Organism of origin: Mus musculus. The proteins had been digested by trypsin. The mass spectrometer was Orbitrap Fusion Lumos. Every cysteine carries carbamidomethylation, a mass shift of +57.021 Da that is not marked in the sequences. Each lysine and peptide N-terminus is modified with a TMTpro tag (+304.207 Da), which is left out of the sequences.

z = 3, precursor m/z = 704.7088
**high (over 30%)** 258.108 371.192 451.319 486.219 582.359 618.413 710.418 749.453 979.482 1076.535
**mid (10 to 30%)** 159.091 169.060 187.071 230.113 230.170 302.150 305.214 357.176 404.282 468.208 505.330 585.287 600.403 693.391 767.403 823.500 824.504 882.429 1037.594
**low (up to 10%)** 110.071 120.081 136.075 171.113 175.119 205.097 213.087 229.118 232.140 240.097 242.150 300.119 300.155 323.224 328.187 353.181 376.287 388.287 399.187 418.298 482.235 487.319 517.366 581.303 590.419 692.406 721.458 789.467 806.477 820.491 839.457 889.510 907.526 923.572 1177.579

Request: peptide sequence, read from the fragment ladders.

With a charge of 3+, the precursor at m/z 704.7088 amounts to 2111.105 Da as a neutral molecule.

The y series goes from the C-terminus, and its starting value is water plus a proton (19.018):
y1 175.119: +156.101 = R
y(n) 482.235: +307.116 = a gap that may be C(+57.02) + F (this step gives no order)
y(n) 581.303: +99.068 = V
y(n) 767.403: +186.100 = a gap that may be S + V (this step gives no order)
y(n) 882.429: +115.026 = D
y(n) 979.482: +97.053 = P
y(n) 1076.535: +97.053 = P
y(n) 1177.579: +101.044 = T
Gap between the last y ion and the whole peptide (MH+): 934.53 = a stretch of undetermined residues

Here is the b series, read from the N-terminus and starting from a proton (1.007):
b1 404.282: +403.275 = V with the terminal +304.21
b2 505.330: +101.048 = T
b3 618.413: +113.083 = L/I
b4 749.453: +131.040 = M

From b 749.453, y 1177.579 and the neutral mass: 186.09 = W

That gives VTLMWTPPD<186.100>V<307.116>R; these steps do not settle the rest. Read L as L or I.

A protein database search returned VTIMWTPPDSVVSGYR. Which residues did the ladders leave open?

SV accounts for the 186.100 gap (calc. 186.100).
SGY accounts for the 307.116 gap (calc. 307.117).
Total: 2111.105 Da calculated, 2111.105 Da from the precursor.

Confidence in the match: 99%
Annotation: 136.08 imm. Y, 159.09 imm. W, 175.12 y1, 300.12 internal-PDS, 305.21 intact tag, 376.29 a1, 399.19 internal-PDSV, 404.28 b1, 482.24 y4, 487.32 b2-H2O, 505.33 b2, 581.30 y5, 585.29 internal-PDSVVS, 590.42 a3, 600.40 b3-H2O, 618.41 b3, 721.46 a4, 749.45 b4, 767.40 y7, 882.43 y8, 979.48 y9, 1076.54 y10, 1177.58 y11